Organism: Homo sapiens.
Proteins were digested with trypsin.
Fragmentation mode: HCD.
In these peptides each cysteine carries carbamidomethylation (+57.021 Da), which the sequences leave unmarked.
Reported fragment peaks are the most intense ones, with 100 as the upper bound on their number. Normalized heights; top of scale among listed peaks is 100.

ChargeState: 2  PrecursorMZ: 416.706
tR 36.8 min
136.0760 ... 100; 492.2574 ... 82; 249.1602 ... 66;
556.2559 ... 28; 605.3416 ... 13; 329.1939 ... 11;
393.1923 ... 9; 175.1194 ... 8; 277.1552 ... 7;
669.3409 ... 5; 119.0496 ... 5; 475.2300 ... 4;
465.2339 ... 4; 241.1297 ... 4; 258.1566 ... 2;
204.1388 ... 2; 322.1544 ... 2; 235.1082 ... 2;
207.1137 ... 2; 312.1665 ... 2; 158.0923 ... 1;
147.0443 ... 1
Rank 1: YLYAM[Oxidation]R (confidence 99%)
Modified residues: oxidation on M5
Elemental formula: C38H57N9O10S
Theoretical neutral mass: 831.3949 Da
Matched intensity: 94%
Backbone bonds with an ion: 5 of 5
Protein's organism: Homo sapiens
Precursor neutral mass: 831.397 Da
Fragment matches: [(136.08, "immonium Y"), (158.09, "y1-NH3+"), (175.12, "y1+"), (207.11, "internal YA-CO"), (235.11, "internal YA"), (249.16, "a2+"), (258.16, "y2-CH4SO+"), (277.16, "b2+"), (322.15, "y2+"), (329.19, "y3-CH4SO+"), (393.19, "y3+"), (492.26, "y4-CH4SO+"), (556.26, "y4+"), (605.34, "y5-CH4SO+"), (669.34, "y5+")]